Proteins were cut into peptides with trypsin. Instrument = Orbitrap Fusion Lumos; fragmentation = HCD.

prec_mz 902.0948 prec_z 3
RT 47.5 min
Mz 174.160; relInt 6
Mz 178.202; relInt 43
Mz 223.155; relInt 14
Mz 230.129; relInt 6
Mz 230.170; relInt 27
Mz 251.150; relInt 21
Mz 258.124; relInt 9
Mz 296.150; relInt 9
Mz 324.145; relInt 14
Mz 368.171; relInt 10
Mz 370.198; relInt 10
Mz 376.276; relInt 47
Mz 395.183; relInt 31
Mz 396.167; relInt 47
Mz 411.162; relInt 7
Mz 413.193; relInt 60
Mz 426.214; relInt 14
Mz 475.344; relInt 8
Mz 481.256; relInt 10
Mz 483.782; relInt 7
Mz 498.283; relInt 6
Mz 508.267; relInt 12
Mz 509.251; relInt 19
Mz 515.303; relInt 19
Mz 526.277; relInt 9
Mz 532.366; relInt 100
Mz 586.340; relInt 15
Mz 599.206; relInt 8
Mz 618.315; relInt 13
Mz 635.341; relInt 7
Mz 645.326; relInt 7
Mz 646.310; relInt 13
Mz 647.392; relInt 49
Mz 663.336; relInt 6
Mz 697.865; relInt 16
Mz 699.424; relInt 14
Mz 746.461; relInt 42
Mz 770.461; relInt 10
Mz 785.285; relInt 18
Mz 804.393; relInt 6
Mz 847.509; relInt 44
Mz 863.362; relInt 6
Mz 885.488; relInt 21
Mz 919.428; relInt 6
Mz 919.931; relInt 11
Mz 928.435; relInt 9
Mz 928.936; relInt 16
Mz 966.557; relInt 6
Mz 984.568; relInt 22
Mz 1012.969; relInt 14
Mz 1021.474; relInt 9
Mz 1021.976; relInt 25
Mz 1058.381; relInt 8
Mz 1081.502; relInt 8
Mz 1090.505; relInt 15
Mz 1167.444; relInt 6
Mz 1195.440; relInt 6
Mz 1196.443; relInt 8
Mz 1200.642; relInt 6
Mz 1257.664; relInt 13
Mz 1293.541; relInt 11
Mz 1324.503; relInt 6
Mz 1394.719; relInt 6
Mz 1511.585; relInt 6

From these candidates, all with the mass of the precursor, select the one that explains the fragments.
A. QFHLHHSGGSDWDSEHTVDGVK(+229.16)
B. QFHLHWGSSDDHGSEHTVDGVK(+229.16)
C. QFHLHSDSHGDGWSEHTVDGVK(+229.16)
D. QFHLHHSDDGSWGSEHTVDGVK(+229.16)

B - QFHLHWGSSDDHGSEHTVDGVK(+229.16). The counts of b and y ions that match are 12 for A, 16 for B, 12 for C and 13 for D.

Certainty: firm, 99%
Ions assigned: y1 = 376.276 | y2 = 475.344 | y3 = 532.366 | y4 = 647.392 | y5 = 746.461 | y6 = 847.509 | y7 = 984.568 | y9 = 1200.642 | y10 = 1257.664 | y11 = 1394.719 | y11 2+ = 697.865 | y16 2+ = 928.435 | y17 2+ = 1021.474 | b3 = 413.193 | b4 = 526.277 | b5 = 663.336 | y7-H2O = 966.557 | y7-H2O 2+ = 483.782 | y16-H2O 2+ = 919.428 | y17-NH3 2+ = 1012.969 | b2-H2O = 258.124 | b3-H2O = 395.183 | b3-NH3 = 396.167 | b4-H2O = 508.267 | b4-NH3 = 509.251 | b5-H2O = 645.326 | b5-NH3 = 646.310 | a4 = 498.283 | a5 = 635.341 | internal HL-CO = 223.155 | internal HL = 251.150 | internal HW-CO = 296.150 | internal HW = 324.145 | internal HGSE = 411.162 | tag ion = 230.170 | y16-H2O 2+ isotope = 919.931 | y16 2+ isotope = 928.936